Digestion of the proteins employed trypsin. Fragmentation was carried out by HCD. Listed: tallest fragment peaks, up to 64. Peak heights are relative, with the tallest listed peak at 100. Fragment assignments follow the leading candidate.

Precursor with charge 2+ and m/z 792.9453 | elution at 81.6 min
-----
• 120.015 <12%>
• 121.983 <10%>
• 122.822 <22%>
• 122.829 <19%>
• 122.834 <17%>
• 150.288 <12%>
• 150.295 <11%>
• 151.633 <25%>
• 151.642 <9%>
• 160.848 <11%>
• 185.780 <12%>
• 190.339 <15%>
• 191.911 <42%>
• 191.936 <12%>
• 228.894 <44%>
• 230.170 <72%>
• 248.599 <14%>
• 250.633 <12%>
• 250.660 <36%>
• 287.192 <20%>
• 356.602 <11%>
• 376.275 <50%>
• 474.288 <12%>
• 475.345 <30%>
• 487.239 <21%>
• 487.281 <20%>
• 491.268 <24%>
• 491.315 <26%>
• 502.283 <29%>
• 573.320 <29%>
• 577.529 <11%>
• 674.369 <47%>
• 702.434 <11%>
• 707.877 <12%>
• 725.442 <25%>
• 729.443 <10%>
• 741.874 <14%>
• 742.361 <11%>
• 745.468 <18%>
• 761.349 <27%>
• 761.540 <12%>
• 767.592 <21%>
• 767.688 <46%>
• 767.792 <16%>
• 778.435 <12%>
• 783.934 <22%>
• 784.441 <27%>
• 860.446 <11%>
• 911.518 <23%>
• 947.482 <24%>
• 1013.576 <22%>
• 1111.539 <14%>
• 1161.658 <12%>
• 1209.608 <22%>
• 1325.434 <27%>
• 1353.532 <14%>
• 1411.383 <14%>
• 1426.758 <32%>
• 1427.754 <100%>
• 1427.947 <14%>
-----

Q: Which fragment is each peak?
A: 376.275 = y1 +K[TMT6plex], 475.345 = y2 +V, 725.442 = y4 +SY, 911.518 = y5 +W, 287.192 = b1 +[TMT6plex]-G, 502.283 = b3 +SQ, 573.320 = b4 +A, 674.369 = b5 +T, 860.446 = b6 +W, 947.482 = b7 +S, 1209.608 = b9 +YV, 474.288 = a3, 783.934 = prec-18^2, 784.441 = prec-17^2, 230.170 = tag ion

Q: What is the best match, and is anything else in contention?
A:
#1 [TMT6plex]-GSQATWSYVK[TMT6plex], probability 0.99

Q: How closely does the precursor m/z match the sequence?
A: Referenced to the computed m/z of 792.9429, the error is +3.0 ppm.

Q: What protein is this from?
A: Protein DltD (dltD, P55154), residues 287 to 296 (not unique: other genes encoding it, 1).

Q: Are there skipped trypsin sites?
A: The peptide contains none.